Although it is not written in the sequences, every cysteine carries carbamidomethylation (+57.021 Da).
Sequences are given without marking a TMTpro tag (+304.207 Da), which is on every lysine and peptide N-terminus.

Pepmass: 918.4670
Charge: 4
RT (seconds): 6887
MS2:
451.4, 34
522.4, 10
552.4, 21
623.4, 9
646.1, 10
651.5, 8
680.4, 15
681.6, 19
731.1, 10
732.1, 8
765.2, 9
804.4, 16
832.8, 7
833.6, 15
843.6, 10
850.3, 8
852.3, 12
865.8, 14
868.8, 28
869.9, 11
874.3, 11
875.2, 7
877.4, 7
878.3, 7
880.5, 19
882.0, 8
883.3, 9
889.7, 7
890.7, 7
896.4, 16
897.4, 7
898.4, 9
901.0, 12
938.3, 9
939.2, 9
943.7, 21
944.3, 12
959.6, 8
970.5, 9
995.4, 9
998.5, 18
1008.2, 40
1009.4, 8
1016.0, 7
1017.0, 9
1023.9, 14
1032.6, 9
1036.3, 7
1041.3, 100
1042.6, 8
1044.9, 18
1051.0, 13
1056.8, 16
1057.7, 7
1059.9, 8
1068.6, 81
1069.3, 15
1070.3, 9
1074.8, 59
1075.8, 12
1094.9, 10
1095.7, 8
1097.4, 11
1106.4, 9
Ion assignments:
  451.4 y1
  1056.8 b18++
  680.4 y4
  843.6 y5
  522.4 y2
  731.1 y12++ or b11++
  1032.6 y19++
  623.4 y3
  1106.4 y20++ or b19++
  1042.6 y8
  959.6 y17-H2O++
  889.7 y15++
Putative peptide: SGPEYASFFAVM[Oxidation]GASAAM[Oxidation]VFSALGAAYGTAK 90%
Mods: oxidation on M12 and oxidation on M18
Calculated mass: 3669.8344 Da
Mass error: +1.2 ppm
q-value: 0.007
Source protein: V-type proton ATPase 16 kDa proteolipid subunit c (ATP6V0C, P27449)
Protein positions: 6-36
Measured neutral mass: 3669.839 Da
Order not shown by the fragments: S1-M12, G13-A16, A17-M18, V19-L23, G24-A26

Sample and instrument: Organism: Homo sapiens. Sample conditions: material: retina (macular punch inferior to fovea); mixed in multiplex: post-mortem interval 12 h and 18 h, 7 donors; fraction: high pH fraction 50% acetonitrile. The protein sample was treated with trypsin for digestion. For these measurements the instrument was Orbitrap Eclipse and fragmentation was done by CID. Fragment tolerance: 0.5 m/z.